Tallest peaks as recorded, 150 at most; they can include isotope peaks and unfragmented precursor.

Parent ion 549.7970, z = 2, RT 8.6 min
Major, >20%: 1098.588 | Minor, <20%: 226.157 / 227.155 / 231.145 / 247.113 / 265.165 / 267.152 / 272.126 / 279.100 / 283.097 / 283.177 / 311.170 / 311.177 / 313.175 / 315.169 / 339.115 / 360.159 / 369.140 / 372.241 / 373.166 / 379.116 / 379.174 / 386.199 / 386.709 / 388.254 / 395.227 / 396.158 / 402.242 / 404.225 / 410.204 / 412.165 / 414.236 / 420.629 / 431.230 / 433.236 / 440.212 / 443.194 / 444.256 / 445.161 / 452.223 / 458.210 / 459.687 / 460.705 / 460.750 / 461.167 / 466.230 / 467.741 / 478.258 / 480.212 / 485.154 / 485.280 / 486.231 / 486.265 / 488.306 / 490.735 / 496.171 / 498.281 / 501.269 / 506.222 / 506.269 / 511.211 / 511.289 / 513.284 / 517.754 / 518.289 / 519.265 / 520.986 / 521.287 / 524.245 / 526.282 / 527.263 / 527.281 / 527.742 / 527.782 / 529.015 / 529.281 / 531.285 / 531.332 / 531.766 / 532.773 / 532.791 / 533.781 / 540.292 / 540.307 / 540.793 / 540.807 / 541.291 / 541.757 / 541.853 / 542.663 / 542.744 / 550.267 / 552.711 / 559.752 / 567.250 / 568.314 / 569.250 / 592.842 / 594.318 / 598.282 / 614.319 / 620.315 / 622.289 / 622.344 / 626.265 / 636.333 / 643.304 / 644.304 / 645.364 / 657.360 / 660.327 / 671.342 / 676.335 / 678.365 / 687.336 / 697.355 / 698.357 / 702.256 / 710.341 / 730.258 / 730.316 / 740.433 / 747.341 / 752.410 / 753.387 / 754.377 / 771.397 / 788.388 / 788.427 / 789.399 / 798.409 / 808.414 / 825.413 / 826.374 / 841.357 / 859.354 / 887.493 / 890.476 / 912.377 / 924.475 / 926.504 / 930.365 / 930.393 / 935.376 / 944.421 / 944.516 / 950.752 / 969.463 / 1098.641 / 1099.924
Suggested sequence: GPGVKEEQVR - 0.99
Molecular formula: C46H79N15O16
Matched intensity: 77%
Bonds covered: 9 of 9
Source protein: Uncharacterized protein (Amuc_1411, B2UKW1)
Protein positions: 116-125
Organism: Akkermansia muciniphila
Measured neutral mass: 1097.579 Da
Order not fixed by the main ion series: none
Peak annotations: y3 +QVR at 402.242, y4 +E at 531.285, y5 +E at 660.327, y6 +K at 788.427, y7 +V at 887.493, y7++ at 444.256, y8 +G at 944.516, y9++ +P at 521.287, b4 at 311.170, b6 +KE at 568.314, b7 +E at 697.355, b8 +Q at 825.413, b9 +V at 924.475, y4-H2O at 513.284, y5-NH3 at 643.304, y6-NH3 at 771.397, y6-NH3++ at 386.199, y8-H2O at 926.504, a4 at 283.177, parent-H2O++ at 540.793, parent-NH3++ at 541.291, parent at 1098.588, b7 isotope at 698.357

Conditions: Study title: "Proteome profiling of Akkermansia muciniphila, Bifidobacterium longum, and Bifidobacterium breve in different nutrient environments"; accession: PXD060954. Sample species: Akkermansia muciniphila ATCC BAA-835. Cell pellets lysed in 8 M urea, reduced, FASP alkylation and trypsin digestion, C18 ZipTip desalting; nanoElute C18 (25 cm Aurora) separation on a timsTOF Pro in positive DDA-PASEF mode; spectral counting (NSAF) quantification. Proteins were proteolysed with trypsin. Note that the instrument was timsTOF Pro.